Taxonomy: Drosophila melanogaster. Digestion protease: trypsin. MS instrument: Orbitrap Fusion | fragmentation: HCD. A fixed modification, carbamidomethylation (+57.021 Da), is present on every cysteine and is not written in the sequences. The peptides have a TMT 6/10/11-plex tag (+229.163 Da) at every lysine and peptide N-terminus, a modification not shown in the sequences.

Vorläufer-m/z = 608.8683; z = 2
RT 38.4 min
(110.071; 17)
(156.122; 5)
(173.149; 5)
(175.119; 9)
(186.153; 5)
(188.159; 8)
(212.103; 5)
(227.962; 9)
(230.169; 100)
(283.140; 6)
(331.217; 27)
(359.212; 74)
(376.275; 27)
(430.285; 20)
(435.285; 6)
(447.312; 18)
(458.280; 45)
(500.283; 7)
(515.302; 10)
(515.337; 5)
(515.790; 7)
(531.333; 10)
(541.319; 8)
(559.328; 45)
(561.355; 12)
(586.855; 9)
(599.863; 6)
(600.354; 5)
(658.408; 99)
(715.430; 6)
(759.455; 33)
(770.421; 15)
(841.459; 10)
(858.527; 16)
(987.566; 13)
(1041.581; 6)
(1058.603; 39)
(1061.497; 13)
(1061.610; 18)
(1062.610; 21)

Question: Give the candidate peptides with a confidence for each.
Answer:
- EVTPNAK (99%)

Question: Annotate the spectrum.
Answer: 230.169 -> cleaved tag | 658.408 -> y4 | 359.212 -> b1 | 458.280 -> b2 | 559.328 -> b3 | 759.455 -> y5 | 331.217 -> a1 | 376.275 -> y1 | 430.285 -> a2 | 447.312 -> y2 | 858.527 -> y6 | 770.421 -> b5 | 561.355 -> y3 | 531.333 -> a3 | 841.459 -> b6 | 541.319 -> b3-H2O | 599.863 -> precursor-H2O 2+ | 283.140 -> internal-PNA | 600.354 -> precursor-NH3 2+ | 212.103 -> internal-PN